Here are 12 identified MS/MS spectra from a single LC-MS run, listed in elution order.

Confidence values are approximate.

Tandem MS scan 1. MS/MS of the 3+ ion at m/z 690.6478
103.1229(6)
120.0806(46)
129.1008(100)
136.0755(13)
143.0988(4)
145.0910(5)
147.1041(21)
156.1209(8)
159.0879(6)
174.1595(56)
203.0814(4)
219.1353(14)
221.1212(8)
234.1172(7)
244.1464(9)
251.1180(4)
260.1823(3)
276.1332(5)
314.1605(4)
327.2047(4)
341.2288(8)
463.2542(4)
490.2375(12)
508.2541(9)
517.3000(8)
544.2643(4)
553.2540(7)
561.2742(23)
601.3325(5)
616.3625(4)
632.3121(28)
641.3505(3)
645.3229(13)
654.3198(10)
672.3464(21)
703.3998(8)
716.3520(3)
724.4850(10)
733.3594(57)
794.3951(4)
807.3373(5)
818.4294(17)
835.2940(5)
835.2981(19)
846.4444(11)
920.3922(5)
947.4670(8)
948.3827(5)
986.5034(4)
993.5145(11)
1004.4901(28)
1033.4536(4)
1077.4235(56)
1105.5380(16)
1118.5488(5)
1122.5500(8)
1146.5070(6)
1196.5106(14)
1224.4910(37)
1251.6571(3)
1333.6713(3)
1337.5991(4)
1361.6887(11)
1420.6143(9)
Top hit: DDDTNHHIEFITAASNNR - probable, 90%
Precursor mass error: +0.8 ppm; Bond coverage: 8 of 17; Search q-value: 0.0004; Residues the ladder does not order: D1-H7, S15-R18
Peaks accounted for: 120.0806 (imm. F) | 490.2375 (y4) | 561.2742 (y5) | 632.3121 (y6) | 733.3594 (y7) | 835.2981 (b7) | 846.4444 (y8) | 920.3922 (a8) | 948.3827 (b8) | 993.5145 (y9) | 1077.4235 (b9) | 1105.5380 (y10-NH3) | 1122.5500 (y10) | 1224.4910 (b10) | 1420.6143 (b12-H2O)

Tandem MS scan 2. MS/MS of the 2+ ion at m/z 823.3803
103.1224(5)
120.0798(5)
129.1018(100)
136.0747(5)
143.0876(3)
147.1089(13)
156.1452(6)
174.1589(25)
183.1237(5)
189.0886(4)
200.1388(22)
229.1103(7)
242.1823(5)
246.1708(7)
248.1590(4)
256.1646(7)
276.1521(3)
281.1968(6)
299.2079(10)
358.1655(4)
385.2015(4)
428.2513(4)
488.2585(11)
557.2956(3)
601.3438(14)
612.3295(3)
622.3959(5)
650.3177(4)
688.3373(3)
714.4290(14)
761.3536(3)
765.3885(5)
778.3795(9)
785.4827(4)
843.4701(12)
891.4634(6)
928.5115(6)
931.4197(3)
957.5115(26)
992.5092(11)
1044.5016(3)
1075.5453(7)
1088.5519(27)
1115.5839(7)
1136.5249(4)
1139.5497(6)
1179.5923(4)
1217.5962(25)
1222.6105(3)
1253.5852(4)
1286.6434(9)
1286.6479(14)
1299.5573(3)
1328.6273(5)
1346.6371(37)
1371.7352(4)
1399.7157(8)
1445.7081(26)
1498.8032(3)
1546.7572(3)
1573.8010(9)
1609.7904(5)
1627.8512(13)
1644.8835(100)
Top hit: STGNFM[Oxidation]TLQQM[Oxidation]VEK - probable, 90%
Precursor mass error: -1.6 ppm; Bond coverage: 7 of 13; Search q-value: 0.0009; Residues the ladder does not order: S1-T2, G3-F5, Q10-V12, E13-K14
Peaks accounted for: 120.0798 (imm. F) | 129.1018 (y1-H2O) | 189.0886 (b2) | 276.1521 (y2) | 650.3177 (y5) | 761.3536 (y6-NH3) | 778.3795 (y6) | 891.4634 (y7) | 928.5115 (y8-CH4SO) | 992.5092 (y8) | 1075.5453 (y9-CH4SO) | 1139.5497 (y9) | 1222.6105 (y10-CH4SO)
Probable co-eluting peptide: AKVEEMNEIINQAR/2 at m/z 822.93, with 200.1388 (b2) | 299.2079 (b3) | 428.2513 (b4) | 488.2585 (y4) | 557.2956 (b5) | 601.3438 (y5) | 688.3373 (b6) | 714.4290 (y6) | 843.4701 (y7) | 931.4197 (b8) | 957.5115 (y8) | 1044.5016 (b9) | 1088.5519 (y9) | 1217.5962 (y10) | 1346.6371 (y11) | 1445.7081 (y12) | 1573.8010 (y13)

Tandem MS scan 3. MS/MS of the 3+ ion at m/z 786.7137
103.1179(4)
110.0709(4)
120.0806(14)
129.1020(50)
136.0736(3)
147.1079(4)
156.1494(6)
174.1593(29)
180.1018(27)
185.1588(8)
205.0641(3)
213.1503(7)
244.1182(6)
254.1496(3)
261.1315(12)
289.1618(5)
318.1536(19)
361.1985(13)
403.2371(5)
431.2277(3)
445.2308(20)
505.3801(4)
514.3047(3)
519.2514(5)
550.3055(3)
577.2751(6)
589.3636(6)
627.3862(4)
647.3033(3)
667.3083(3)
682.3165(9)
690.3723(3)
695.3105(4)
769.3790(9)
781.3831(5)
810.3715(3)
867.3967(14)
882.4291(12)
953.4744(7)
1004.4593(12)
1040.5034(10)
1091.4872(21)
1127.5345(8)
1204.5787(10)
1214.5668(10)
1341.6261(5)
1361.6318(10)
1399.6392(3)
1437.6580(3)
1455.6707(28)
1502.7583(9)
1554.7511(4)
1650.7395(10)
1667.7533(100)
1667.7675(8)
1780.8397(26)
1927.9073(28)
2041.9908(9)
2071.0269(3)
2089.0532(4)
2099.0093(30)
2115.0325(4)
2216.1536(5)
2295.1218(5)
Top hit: LM[Oxidation]GLFLPDGGHLSHGYQTENR - secure, 99%
Precursor mass error: -1.3 ppm; Bond coverage: 15 of 20; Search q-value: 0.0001; Residues the ladder does not order: L1-M2, P7-D8, T18-E19, N20-R21
Peaks accounted for: 110.0709 (imm. H) | 120.0806 (imm. F) | 136.0736 (imm. Y) | 205.0641 (internal M[Oxidation]G) | 254.1496 (b3-CH4SO) | 261.1315 (b2) | 289.1618 (y2) | 318.1536 (b3) | 403.2371 (a4) | 431.2277 (b4) | 514.3047 (b5-CH4SO) | 519.2514 (y4) | 577.2751 (internal PDGGHL) | 627.3862 (b6-CH4SO) | 647.3033 (y5) | 810.3715 (y6) | 867.3967 (y7) | 1004.4593 (y8) | 1040.5034 (y19-H2O 2+) | 1091.4872 (y9) | 1204.5787 (y10) | 1341.6261 (y11) | 1437.6580 (y13-H2O) | 1455.6707 (y13) | 1650.7395 (y15-NH3) | 1667.7533 (y15) | 1780.8397 (y16) | 1927.9073 (y17)

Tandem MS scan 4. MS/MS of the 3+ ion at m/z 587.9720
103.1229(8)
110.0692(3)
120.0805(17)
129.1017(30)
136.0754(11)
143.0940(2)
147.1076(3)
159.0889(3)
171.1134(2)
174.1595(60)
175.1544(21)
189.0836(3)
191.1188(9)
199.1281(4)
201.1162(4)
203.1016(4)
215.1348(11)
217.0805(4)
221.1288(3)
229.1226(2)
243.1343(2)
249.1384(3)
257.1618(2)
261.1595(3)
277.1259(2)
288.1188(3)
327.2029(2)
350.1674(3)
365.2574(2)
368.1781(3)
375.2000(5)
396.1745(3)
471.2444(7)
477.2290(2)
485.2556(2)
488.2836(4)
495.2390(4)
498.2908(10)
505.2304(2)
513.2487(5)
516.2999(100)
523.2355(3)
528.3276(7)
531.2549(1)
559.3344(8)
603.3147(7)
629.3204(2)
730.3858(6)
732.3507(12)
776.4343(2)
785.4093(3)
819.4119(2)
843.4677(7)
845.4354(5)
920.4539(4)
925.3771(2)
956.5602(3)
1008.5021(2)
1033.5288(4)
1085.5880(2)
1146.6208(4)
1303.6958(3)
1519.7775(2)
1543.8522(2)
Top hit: EISEAFEILSDPQKR - probable, 90%
Precursor mass error: -0.2 ppm; Bond coverage: 7 of 14; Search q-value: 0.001; Residues the ladder does not order: E1-I2, S3-E4, A5-F6, S10-D11, P12-R15
Peaks accounted for: 120.0805 (imm. F) | 215.1348 (a2) | 243.1343 (b2) | 528.3276 (y4) | 730.3858 (y6) | 843.4677 (y7) | 956.5602 (y8) | 1085.5880 (y9) | 1303.6958 (y11) | 1519.7775 (y13)
Probable co-eluting peptide: AFAGGVIIITHSAEFTK/3 at m/z 587.99, with 920.4539 (y8) | 1033.5288 (y9) | 1146.6208 (y10) | 1543.8522 (y15)

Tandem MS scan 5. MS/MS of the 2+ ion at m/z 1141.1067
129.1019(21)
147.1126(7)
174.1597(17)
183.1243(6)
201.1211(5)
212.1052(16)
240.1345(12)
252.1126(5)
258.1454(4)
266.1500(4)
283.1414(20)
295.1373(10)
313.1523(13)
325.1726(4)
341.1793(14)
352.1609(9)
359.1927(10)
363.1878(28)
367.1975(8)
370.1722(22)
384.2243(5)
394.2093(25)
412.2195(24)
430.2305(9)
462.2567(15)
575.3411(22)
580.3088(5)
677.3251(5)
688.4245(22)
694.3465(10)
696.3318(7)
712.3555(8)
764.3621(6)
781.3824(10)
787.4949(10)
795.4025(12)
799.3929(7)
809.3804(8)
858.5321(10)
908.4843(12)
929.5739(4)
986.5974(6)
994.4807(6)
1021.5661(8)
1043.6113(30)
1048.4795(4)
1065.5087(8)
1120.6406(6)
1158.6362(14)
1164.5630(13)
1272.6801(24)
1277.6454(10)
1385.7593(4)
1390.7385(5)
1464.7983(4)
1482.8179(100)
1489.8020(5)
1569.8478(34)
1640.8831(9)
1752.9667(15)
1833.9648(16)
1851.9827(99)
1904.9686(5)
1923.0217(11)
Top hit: GTVTAPNASPINDGGAAVILVSEK - secure, 99%
Precursor mass error: +1.2 ppm; Bond coverage: 19 of 23; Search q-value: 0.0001; Residues the ladder does not order: G1-V3, P6-N7, S22-E23
Peaks accounted for: 129.1019 (y1-H2O) | 147.1126 (y1) | 212.1052 (internal PN) | 240.1345 (b3-H2O) | 258.1454 (b3) | 283.1414 (internal APN) | 341.1793 (b4-H2O) | 359.1927 (b4) | 363.1878 (y3) | 370.1722 (internal PNAS) | 412.2195 (b5-H2O) | 430.2305 (b5) | 462.2567 (y4) | 575.3411 (y5) | 580.3088 (internal PNASPI) | 688.4245 (y6) | 694.3465 (b8-H2O) | 781.3824 (b9-H2O) | 787.4949 (y7) | 799.3929 (b9) | 858.5321 (y8) | 929.5739 (y9) | 986.5974 (y10) | 1043.6113 (y11) | 1158.6362 (y12) | 1272.6801 (y13) | 1385.7593 (y14) | 1464.7983 (y15-H2O) | 1482.8179 (y15) | 1569.8478 (y16) | 1640.8831 (y17) | 1833.9648 (y19-H2O) | 1851.9827 (y19) | 1923.0217 (y20)

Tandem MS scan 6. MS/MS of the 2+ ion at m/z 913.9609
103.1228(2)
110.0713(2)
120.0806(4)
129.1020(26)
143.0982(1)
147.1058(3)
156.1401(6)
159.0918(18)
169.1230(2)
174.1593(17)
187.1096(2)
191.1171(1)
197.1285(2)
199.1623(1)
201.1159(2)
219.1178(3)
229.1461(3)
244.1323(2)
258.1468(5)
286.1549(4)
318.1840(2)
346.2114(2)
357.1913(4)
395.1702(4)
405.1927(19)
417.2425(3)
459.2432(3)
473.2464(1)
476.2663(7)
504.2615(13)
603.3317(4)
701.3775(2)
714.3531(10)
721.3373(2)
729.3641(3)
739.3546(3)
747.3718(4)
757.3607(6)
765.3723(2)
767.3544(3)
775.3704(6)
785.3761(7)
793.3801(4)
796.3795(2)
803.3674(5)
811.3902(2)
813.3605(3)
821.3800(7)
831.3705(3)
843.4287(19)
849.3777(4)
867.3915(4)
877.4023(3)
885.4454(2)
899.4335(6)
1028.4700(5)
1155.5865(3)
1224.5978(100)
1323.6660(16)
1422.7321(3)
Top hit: FAWVVPVENAPSGPSNR - secure, 99%
Precursor mass error: -2.1 ppm; Bond coverage: 7 of 16; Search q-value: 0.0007; Residues the ladder does not order: F1-W3, P6-V7, N9-A10, P11-G13, P14-R17
Peaks accounted for: 120.0806 (imm. F) | 159.0918 (imm. W) | 191.1171 (a2) | 197.1285 (internal VP) | 286.1549 (internal WV) | 357.1913 (internal AWV) | 405.1927 (b3) | 473.2464 (y4) | 476.2663 (a4) | 504.2615 (b4) | 603.3317 (b5) | 714.3531 (y7) | 899.4335 (y9) | 1028.4700 (y10) | 1224.5978 (y12) | 1323.6660 (y13) | 1422.7321 (y14)

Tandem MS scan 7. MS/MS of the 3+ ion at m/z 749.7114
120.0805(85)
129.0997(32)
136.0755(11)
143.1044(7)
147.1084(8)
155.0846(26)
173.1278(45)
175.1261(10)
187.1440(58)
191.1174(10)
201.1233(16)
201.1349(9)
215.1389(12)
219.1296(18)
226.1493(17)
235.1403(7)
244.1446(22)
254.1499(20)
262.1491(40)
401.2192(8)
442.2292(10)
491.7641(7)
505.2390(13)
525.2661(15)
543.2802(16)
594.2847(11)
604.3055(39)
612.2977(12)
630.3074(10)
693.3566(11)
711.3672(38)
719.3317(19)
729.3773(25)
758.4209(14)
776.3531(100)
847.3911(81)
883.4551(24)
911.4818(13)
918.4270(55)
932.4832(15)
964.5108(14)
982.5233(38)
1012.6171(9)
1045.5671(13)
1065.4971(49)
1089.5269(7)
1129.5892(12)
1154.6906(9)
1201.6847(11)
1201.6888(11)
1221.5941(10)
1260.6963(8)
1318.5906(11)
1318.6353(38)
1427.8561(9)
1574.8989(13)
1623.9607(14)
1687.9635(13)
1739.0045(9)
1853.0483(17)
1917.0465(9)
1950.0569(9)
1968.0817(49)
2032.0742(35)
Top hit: TVPGSSLTSVPGVFAAGDVQDSR - probable, 95%
Precursor mass error: -2.5 ppm; Bond coverage: 12 of 22; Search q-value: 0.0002; Residues the ladder does not order: T1-V2, P3-S5, S6-V10, G12-V13, Q20-D21, S22-R23
Peaks accounted for: 120.0805 (imm. F) | 173.1278 (a2) | 187.1440 (internal LT-CO) | 201.1233 (b2) | 215.1389 (internal LT) | 254.1499 (internal VPG) | 262.1491 (y2) | 401.2192 (internal PGVF) | 442.2292 (b5) | 505.2390 (y4) | 543.2802 (internal PGSSLT) | 604.3055 (y5) | 719.3317 (y6) | 776.3531 (y7) | 847.3911 (y8) | 911.4818 (b10-H2O) | 918.4270 (y9) | 1065.4971 (y10) | 1221.5941 (y12) | 1318.6353 (y13)

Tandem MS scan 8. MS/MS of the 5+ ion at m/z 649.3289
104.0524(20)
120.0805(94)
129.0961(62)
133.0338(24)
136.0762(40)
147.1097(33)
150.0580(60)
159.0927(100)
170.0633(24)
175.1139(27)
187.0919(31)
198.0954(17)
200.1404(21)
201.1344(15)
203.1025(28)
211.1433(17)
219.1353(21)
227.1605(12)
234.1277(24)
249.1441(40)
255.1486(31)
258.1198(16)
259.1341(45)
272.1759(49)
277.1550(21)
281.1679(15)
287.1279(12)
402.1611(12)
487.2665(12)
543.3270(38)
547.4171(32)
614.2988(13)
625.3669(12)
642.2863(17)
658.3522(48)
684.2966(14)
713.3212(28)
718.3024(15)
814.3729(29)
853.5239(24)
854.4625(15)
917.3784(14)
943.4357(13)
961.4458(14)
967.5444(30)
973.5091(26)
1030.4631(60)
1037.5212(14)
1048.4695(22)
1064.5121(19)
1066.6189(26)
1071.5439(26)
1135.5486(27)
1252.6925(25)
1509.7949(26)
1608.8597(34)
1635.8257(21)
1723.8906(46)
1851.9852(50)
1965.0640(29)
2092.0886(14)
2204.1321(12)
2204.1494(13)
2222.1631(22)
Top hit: ASGAFTGENSVEQIKDVGAEWVILGHSERR - probable, 90%
Precursor mass error: -1.1 ppm; Bond coverage: 10 of 29; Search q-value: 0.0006; Residues the ladder does not order: A1-V11, E12-Q13, G18-E20, L24-R30
Peaks accounted for: 120.0805 (imm. F) | 159.0927 (imm. W) | 402.1611 (internal TGEN) | 854.4625 (y7) | 967.5444 (y8) | 1066.6189 (y9) | 1252.6925 (y10) | 1509.7949 (y13) | 1608.8597 (y14) | 1723.8906 (y15) | 1851.9852 (y16) | 1965.0640 (y17) | 2204.1494 (y19-H2O) | 2222.1631 (y19)

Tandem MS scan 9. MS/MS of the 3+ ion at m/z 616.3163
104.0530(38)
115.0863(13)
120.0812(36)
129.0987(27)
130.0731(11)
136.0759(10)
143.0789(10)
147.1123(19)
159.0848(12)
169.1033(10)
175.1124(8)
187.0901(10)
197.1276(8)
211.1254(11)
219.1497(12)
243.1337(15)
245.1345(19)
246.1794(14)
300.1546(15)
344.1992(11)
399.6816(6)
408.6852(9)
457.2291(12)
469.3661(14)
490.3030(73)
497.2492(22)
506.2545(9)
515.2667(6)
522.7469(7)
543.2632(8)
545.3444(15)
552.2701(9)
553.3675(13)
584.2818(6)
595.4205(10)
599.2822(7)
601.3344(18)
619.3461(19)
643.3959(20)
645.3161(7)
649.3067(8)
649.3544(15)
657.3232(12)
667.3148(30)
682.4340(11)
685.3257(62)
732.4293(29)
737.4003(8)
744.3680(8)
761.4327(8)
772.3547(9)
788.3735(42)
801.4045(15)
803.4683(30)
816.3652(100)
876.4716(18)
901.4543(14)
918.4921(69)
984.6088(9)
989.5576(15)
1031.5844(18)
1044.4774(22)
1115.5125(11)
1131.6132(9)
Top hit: ARPGDSTMIDALEPFVK - secure, 99%
Precursor mass error: -1.3 ppm; Bond coverage: 12 of 16; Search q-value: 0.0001; Residues the ladder does not order: A1-D5
Peaks accounted for: 104.0530 (imm. M) | 120.0812 (imm. F) | 147.1123 (y1) | 197.1276 (y3 2+) | 243.1337 (internal LE) | 246.1794 (y2) | 300.1546 (internal IDA) | 344.1992 (internal PFV) | 399.6816 (b8-H2O 2+) | 408.6852 (b8 2+) | 490.3030 (y4) | 497.2492 (b5) | 522.7469 (b10 2+) | 584.2818 (b6) | 601.3344 (y5-H2O) | 619.3461 (y5) | 667.3148 (b7-H2O) | 685.3257 (b7) | 732.4293 (y6) | 788.3735 (a8) | 801.4045 (y15-H2O 2+) | 803.4683 (y7) | 816.3652 (b8) | 901.4543 (y8-NH3) | 918.4921 (y8) | 1031.5844 (y9) | 1044.4774 (b10) | 1115.5125 (b11)

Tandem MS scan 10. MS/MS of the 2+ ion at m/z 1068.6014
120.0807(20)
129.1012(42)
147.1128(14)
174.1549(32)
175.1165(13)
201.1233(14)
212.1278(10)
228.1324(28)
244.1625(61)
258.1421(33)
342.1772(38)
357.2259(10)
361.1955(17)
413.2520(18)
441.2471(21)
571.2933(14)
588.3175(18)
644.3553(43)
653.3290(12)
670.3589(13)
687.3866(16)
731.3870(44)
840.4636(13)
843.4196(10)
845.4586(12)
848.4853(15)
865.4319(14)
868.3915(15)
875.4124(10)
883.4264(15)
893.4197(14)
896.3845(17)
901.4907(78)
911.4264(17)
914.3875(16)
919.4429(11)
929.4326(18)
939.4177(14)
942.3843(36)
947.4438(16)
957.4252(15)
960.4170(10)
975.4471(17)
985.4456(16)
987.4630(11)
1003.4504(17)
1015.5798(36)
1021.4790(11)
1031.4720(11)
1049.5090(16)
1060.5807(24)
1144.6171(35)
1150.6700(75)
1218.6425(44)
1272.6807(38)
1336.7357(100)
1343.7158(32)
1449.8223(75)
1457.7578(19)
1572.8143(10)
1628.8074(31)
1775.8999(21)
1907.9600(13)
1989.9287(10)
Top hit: LNNVFVIGEPGRPWISLPK - secure, 99%
Precursor mass error: -0.4 ppm; Bond coverage: 9 of 18; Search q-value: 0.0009; Residues the ladder does not order: L1-N2, G8-E9, P10-L17
Peaks accounted for: 120.0807 (imm. F) | 129.1012 (y1-H2O) | 147.1128 (y1) | 228.1324 (b2) | 244.1625 (y2) | 342.1772 (b3) | 413.2520 (a4) | 441.2471 (b4) | 571.2933 (b5-NH3) | 588.3175 (b5) | 670.3589 (b6-NH3) | 687.3866 (b6) | 840.4636 (b8-NH3) | 848.4853 (y15 2+) | 1150.6700 (y10) | 1336.7357 (y12) | 1449.8223 (y13)

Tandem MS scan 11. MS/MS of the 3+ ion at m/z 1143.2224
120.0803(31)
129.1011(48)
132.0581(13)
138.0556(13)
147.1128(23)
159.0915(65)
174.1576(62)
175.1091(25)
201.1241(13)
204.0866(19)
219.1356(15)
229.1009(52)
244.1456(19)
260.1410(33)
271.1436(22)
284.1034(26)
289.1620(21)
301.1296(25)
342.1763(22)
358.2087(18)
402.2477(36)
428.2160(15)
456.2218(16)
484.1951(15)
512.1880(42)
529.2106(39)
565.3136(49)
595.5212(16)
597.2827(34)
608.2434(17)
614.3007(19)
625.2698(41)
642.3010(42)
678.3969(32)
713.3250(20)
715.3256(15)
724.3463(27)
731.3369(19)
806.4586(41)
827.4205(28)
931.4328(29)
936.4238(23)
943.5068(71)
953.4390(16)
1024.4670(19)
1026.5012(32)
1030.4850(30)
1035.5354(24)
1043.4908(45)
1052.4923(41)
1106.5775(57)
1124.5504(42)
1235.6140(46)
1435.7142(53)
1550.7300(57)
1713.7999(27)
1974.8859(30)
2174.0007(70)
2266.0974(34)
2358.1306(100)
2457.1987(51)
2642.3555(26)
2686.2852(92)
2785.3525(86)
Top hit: WNNNIVTEVALAQNFYDAEEYHQLYLNR - probable, 90%
Precursor mass error: +5.4 ppm; Bond coverage: 18 of 27; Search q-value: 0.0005; Residues the ladder does not order: W1-N2, V6-E8, A10-L11, A12-Q13, N14-F15, A18-E19, N27-R28
Peaks accounted for: 120.0803 (imm. F) | 159.0915 (imm. W) | 201.1241 (internal VT) | 284.1034 (b2-NH3) | 289.1620 (y2) | 301.1296 (b2) | 342.1763 (internal NNI) | 402.2477 (y3) | 456.2218 (internal NNNI) | 512.1880 (b4-NH3) | 529.2106 (b4) | 565.3136 (y4) | 625.2698 (b5-NH3) | 642.3010 (b5) | 678.3969 (y5) | 724.3463 (b6-NH3) | 806.4586 (y6) | 943.5068 (y7) | 953.4390 (b8-H2O) | 1106.5775 (y8) | 1124.5504 (b10-NH3) | 1235.6140 (y9) | 1435.7142 (y11) | 1550.7300 (y12) | 1713.7999 (y13) | 1974.8859 (y15) | 2174.0007 (y17) | 2358.1306 (y19) | 2457.1987 (y20)

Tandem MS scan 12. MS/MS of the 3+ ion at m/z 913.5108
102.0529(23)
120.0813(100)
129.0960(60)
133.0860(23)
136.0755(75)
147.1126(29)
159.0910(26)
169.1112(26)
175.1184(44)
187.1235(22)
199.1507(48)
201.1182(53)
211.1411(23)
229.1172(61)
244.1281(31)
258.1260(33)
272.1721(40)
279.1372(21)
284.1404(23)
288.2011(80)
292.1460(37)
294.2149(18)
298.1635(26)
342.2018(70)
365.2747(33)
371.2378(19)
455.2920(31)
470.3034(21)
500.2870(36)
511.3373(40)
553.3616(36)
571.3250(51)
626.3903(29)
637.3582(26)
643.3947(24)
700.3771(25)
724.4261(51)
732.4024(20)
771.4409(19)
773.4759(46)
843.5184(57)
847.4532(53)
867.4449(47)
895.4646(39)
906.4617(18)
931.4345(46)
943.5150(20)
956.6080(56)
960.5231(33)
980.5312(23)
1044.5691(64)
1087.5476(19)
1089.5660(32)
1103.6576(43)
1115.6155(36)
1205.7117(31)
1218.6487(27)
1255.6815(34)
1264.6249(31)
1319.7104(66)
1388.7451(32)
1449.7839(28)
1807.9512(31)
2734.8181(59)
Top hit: DLLLLDVAPLSLGVGM[Oxidation]AGDVFGVVVPR - probable, 90%
Precursor mass error: +0.6 ppm; Bond coverage: 12 of 26; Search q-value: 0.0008; Residues the ladder does not order: D1-L2, L5-A8, P9-M16, G18-V20, G22-V23
Peaks accounted for: 120.0813 (imm. F) | 175.1184 (y1) | 229.1172 (b2) | 272.1721 (y2) | 342.2018 (b3) | 371.2378 (y3) | 455.2920 (b4) | 470.3034 (y4) | 626.3903 (y6) | 773.4759 (y7) | 943.5150 (y19 2+) | 1044.5691 (y10) | 1115.6155 (y11) | 1255.6815 (y25 2+)

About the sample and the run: Proteolysis was carried out with trypsin.